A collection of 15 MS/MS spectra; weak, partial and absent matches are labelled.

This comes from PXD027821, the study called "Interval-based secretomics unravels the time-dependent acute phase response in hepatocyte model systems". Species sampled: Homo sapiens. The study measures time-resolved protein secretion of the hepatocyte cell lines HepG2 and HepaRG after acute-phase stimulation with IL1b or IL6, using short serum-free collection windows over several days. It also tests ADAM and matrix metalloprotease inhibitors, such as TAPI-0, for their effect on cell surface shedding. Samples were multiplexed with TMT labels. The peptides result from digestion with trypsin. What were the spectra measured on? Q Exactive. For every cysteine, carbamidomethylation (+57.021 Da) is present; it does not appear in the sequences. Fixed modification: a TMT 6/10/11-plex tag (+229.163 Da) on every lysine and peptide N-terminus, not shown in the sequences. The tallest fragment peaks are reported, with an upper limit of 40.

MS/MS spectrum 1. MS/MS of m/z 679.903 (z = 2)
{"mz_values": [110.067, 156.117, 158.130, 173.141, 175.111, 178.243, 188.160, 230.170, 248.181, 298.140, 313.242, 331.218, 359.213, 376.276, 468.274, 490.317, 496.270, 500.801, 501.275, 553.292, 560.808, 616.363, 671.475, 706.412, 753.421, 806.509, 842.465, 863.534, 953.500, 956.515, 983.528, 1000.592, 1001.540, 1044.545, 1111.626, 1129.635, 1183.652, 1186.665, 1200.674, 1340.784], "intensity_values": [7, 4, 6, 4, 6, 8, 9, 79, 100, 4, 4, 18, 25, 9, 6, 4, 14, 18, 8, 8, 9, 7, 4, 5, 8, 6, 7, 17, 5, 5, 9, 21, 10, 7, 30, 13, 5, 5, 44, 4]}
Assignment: none found

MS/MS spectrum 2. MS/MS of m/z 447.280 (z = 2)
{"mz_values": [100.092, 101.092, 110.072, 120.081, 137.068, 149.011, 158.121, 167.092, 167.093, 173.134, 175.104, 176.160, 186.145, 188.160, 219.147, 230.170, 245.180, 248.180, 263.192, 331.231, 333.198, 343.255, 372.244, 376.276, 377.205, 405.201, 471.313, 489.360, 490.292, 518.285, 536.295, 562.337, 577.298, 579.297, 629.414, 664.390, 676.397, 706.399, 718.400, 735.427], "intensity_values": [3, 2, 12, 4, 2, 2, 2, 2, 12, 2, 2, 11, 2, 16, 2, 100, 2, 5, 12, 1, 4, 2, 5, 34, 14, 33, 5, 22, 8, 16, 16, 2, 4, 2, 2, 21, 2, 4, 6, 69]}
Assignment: no peptide assigned

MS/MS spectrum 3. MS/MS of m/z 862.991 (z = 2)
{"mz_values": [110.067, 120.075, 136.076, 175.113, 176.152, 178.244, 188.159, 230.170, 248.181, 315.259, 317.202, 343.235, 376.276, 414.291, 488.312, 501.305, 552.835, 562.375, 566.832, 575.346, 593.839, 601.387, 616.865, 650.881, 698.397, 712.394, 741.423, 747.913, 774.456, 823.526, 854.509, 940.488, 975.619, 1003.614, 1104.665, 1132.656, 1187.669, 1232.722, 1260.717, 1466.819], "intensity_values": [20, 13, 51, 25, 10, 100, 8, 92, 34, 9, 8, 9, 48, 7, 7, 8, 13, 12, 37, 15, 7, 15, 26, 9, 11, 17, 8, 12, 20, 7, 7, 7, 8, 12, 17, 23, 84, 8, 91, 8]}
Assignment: unidentified

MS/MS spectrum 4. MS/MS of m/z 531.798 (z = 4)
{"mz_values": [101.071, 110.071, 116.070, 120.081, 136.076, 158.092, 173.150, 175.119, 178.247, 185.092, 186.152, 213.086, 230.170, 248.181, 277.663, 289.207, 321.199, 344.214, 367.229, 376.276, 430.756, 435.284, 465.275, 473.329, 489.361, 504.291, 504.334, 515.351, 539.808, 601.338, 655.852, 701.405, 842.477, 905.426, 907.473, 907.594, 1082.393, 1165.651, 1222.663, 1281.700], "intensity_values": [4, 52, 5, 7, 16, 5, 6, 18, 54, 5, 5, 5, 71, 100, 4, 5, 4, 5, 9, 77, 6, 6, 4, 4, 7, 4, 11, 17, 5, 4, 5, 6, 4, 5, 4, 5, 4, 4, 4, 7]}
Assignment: none found

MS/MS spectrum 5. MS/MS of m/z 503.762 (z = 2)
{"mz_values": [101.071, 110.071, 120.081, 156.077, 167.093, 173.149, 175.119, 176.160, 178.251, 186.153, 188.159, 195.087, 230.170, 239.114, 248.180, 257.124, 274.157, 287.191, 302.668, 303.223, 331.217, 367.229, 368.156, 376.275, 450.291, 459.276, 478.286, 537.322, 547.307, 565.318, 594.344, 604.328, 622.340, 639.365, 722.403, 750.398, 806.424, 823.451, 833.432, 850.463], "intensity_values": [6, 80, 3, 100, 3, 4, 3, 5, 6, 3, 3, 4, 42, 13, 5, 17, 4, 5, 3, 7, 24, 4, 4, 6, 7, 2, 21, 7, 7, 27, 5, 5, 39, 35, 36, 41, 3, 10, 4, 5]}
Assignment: unassigned

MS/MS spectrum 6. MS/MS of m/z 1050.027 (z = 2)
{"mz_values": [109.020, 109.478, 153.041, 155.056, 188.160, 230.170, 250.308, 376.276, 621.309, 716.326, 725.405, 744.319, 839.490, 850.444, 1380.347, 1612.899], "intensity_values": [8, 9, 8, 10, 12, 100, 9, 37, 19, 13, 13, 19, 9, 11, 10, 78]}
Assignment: unassigned

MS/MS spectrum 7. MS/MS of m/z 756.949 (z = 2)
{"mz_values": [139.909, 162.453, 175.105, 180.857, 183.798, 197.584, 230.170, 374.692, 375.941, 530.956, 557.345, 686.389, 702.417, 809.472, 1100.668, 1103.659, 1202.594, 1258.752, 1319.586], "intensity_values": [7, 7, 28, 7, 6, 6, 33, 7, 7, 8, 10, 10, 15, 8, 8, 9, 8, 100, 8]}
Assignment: not identified

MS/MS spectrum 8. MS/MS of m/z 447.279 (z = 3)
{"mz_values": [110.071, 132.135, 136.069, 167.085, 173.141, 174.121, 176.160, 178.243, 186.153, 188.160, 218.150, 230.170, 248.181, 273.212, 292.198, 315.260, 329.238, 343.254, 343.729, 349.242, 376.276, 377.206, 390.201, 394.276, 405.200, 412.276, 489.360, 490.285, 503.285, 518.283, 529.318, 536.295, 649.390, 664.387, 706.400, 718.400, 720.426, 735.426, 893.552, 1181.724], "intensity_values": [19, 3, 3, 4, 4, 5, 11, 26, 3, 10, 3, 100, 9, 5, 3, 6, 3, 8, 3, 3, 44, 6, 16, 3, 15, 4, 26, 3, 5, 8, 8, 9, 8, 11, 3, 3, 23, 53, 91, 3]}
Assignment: no reliable match

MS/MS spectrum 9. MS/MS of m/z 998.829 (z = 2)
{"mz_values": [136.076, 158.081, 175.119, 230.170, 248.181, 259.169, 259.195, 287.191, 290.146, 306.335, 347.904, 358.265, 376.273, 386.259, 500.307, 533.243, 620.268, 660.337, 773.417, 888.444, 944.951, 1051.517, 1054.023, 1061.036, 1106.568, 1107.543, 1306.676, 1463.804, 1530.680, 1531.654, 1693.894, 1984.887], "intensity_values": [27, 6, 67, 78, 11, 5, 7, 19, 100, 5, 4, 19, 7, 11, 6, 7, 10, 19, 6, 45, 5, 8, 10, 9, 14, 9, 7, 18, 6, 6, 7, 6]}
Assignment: no confident match

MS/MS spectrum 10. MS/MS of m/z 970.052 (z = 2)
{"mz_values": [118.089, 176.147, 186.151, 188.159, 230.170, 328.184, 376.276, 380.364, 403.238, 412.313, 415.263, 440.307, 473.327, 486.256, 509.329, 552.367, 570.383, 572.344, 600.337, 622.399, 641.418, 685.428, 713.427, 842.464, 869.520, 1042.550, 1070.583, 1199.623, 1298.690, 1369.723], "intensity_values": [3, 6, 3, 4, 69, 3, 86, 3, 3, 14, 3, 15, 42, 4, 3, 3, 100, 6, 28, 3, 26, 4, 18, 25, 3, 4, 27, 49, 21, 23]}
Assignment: unassigned

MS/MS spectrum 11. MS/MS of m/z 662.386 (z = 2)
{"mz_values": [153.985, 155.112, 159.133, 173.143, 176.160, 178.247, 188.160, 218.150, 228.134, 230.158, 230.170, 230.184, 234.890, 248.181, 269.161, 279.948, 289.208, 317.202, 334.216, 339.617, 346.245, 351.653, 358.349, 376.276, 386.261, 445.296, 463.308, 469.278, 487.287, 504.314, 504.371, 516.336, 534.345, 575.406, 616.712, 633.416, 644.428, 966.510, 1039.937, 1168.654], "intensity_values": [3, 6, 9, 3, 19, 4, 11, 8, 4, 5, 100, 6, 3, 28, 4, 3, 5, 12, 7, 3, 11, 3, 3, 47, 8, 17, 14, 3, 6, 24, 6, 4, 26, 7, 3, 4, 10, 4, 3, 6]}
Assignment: unknown

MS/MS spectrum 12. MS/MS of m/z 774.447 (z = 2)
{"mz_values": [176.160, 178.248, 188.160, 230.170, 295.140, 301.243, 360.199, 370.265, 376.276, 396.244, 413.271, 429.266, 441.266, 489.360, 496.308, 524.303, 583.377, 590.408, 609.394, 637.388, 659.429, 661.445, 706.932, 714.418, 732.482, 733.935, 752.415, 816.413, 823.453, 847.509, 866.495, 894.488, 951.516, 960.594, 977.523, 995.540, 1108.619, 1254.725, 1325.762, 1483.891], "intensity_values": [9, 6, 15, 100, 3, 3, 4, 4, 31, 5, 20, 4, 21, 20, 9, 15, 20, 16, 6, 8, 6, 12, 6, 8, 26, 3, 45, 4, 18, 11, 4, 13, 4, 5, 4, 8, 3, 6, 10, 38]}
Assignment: not identified

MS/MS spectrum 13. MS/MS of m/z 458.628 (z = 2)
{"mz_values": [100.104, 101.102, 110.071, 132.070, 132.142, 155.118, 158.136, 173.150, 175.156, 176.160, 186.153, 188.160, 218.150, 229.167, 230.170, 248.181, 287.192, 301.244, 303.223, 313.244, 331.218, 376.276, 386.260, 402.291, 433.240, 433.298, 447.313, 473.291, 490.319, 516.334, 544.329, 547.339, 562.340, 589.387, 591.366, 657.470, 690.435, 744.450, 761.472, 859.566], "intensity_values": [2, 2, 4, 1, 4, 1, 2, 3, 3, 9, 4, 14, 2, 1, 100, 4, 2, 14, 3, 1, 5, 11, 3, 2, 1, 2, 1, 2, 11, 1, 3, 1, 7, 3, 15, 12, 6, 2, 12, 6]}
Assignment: no peptide assigned

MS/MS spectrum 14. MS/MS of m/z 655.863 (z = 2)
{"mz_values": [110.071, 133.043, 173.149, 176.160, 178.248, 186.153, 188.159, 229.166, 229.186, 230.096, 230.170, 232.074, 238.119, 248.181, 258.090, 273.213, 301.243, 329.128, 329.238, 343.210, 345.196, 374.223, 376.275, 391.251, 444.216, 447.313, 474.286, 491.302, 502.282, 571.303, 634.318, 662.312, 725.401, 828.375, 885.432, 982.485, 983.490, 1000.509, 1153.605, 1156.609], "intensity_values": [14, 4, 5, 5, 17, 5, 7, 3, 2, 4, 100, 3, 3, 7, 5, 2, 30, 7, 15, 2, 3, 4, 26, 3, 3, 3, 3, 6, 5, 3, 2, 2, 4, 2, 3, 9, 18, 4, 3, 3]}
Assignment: VPCAYDK (0.85)
Modifications: only the fixed ones
Backbone bonds with an ion: 5 of 6
Taxon: Homo sapiens
Stretches of unproven order: A4-Y5
What each peak is:
133.04: immonium C(cam)
230.17: tag ion
301.24: a1
329.13: internal PCA
329.24: b1
376.28: y1
491.30: y2
725.40: y4
885.43: y5
982.49: y6

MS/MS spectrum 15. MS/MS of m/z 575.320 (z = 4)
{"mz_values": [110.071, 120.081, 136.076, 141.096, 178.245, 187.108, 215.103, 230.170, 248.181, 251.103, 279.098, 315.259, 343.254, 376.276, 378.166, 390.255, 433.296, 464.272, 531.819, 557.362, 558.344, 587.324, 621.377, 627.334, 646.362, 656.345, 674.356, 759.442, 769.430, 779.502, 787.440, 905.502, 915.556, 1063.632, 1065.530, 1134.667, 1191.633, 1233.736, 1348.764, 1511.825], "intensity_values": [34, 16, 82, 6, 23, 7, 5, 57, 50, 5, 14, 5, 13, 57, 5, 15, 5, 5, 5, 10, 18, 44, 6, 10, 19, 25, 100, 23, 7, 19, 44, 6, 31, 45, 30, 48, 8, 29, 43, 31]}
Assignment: unassigned